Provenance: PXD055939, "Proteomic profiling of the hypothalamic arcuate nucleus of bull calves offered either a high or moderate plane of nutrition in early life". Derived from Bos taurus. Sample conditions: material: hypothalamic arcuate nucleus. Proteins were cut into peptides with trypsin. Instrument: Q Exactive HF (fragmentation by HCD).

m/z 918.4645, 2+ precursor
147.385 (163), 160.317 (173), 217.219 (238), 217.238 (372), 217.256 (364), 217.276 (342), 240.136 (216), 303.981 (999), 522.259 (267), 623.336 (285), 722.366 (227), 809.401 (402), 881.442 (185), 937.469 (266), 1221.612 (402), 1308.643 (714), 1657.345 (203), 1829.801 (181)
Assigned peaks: y12 1308.643, y11 1221.612, y7 809.401, y4 522.259, y8 937.469, y6 722.366, b9-H2O 881.442
Peptide: ISQAQSGNIQSTVM(+15.99)LDK
ID confidence: 90%
PTMs: oxidation on M14
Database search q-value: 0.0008
Source protein: Signal transducer and activator of transcription (STAT1, A0A3Q1ME65)
Protein positions: 190-206
Stretches of unproven order: I1-Q5, G7-I9, T12-V13, M14-K17